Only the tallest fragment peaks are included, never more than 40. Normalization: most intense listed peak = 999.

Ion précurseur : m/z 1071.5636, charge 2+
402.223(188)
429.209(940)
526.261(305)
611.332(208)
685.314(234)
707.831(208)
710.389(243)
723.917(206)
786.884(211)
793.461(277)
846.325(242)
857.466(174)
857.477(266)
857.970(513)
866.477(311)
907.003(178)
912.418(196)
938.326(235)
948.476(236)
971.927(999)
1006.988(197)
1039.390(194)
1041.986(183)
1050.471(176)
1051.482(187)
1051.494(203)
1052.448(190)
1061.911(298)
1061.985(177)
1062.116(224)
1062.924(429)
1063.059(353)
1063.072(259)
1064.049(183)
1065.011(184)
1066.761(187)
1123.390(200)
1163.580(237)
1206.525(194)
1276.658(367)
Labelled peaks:
  1050.471 y10+
  1163.580 y11+
  1276.658 y12+
  857.466 y17++
  907.003 y18++
  429.209 b4+
  526.261 b5+
  710.389 b7+
  866.477 b9+
  1063.059 precursor-NH3++
  1051.482 y10+ iso1
Rank 1: SQNVPIAGVILSGTTQNADTR
Certainty: highly likely, 90%
Modified residues: none; Explained intensity: 32%; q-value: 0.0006; From protein: DRTGG domain-containing protein (NEF87_001707, A0ABY6HPJ4); Residues the ladder does not order: S1-N3, I6-A7, G8-V9, S12-R21

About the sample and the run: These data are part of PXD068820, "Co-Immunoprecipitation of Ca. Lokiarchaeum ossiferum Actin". The sample originates from Candidatus Lokiarchaeum ossiferum. Digestion enzyme: trypsin. Measured on timsTOF HT.